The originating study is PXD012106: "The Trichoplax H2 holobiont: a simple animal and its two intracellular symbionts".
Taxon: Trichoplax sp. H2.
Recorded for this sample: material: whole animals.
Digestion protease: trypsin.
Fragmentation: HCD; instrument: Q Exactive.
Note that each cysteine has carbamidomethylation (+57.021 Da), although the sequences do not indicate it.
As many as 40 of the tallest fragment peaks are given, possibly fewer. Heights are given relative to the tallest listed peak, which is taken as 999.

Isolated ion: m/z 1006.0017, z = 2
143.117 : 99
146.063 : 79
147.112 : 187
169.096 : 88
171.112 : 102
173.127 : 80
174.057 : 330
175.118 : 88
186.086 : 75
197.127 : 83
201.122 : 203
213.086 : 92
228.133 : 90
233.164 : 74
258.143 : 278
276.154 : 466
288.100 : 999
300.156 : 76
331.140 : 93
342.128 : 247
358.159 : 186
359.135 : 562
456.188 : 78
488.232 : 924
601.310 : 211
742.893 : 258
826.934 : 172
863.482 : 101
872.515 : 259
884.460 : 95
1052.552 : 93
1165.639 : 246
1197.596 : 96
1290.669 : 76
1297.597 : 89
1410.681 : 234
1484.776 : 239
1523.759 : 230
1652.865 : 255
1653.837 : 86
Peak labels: 146.06 -> a1; 147.11 -> y1; 169.10 -> internal AP; 174.06 -> b1; 186.09 -> internal NA; 213.09 -> internal PD; 258.14 -> y2-18; 276.15 -> y2; 288.10 -> b2; 331.14 -> a3; 342.13 -> internal PDE; 359.14 -> b3; 456.19 -> b4; 488.23 -> y4; 601.31 -> y5; 742.89 -> y12^2+; 826.93 -> y14^2+; 1297.60 -> b11; 1410.68 -> b12; 1484.78 -> y12; 1523.76 -> b13; 1652.87 -> y14
Proposed peptides:
1. [Acetyl]-MNAPAPFEHFLLLPDEK	99%
Elemental formula: C94H139N21O26S
Calculated monoisotopic mass: 2009.9921 Da
Mass error: -1.6 ppm
Explained intensity: 74%
Precursor neutral mass: 2009.989 Da